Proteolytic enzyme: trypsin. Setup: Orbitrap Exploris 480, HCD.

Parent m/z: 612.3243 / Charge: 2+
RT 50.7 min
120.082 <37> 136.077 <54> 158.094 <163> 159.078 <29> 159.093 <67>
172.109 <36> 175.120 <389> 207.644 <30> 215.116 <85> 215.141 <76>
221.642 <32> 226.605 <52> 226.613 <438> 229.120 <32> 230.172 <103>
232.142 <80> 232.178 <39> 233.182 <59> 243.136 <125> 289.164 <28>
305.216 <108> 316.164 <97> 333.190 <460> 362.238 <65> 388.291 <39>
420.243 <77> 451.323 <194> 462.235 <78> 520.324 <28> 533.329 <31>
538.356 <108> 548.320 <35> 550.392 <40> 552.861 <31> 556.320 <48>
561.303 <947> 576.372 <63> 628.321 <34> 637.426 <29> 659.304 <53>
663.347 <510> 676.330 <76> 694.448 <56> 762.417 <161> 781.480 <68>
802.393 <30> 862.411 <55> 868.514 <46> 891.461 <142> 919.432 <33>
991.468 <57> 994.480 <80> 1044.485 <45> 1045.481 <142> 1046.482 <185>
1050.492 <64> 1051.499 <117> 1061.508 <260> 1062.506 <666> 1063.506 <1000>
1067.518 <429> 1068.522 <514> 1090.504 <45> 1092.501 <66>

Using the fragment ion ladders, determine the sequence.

Precursor neutral mass is 1222.634 Da (m/z 612.3243, charge state 2+).

y ladder from the C-terminus, baseline water + proton = 19.018:
y1 175.120: +156.102 = R
y2 232.142: +57.022 = G
y3 333.190: +101.048 = T
y4 462.235: +129.045 = E
y5 561.303: +99.068 = V
y6 676.330: +115.027 = D
y7 862.411: +186.081 = W
MH+ exceeds the last y ion by 361.23, corresponding to G with the terminal +304.21

For the b series, read from the N-terminus and start from a proton (1.007):
b1 362.238: +361.231 = G with the terminal +304.21
b2 548.320: +186.082 = W
b3 663.347: +115.027 = D
b4 762.417: +99.070 = V
b5 891.461: +129.044 = E
Last b ion to whole peptide (MH+, less water): 314.17 = a stretch that the mass alone does not identify

Sequence matched: [+304.2071]-GWDVETGR (theoretical mass 1222.627 Da).

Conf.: secure
Annotation:
| m/z | ion |
|---|---|
| 175.12 | y1 |
| 232.14 | y2 |
| 333.19 | y3 |
| 462.24 | y4 |
| 561.30 | y5 |
| 676.33 | y6 |
| 862.41 | y7 |
| 362.24 | b1 |
| 548.32 | b2 |
| 663.35 | b3 |
| 762.42 | b4 |
| 891.46 | b5 |
| 158.09 | y1-NH3 |
| 215.12 | y2-NH3 |
| 316.16 | y3-NH3 |
| 659.30 | y6-NH3 |
| 520.32 | a2 |
| 159.09 | Imm-W |
| 305.22 | intact tag |